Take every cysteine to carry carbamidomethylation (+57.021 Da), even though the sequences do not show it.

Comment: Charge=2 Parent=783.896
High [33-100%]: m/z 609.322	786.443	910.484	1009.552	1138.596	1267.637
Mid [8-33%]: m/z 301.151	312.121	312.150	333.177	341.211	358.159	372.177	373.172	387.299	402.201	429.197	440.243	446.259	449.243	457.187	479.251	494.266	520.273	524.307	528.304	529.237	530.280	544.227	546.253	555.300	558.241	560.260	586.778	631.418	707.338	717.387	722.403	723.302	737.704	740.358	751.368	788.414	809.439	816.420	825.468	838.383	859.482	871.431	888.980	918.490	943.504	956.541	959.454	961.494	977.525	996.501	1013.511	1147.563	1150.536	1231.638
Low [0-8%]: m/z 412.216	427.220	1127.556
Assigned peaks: 333.177 = y3; 446.259 = y4; 609.322 = y5; 722.403 = y6; 809.439 = y7; 910.484 = y8; 1009.552 = y9; 1138.596 = y10; 1267.637 = y11; 429.197 = b4; 558.241 = b5; 358.159 = int(DIE); 372.177 = int(IEE)
Possible peptides: {"ADIEEVTSLYLDAK": "high, 99%"}
Modified residues: none | Molecular formula: C69H111N15O26 | Explained intensity: 44% | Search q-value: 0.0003 | Measured neutral mass: 1565.777 Da

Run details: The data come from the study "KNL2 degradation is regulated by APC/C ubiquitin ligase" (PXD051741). The specimen is from Arabidopsis thaliana. Conditions of this sample: extract: IgG bead affinity purification, in-gel tryptic digest. Proteins were digested with trypsin. Tandem mass spectra were obtained on maXis.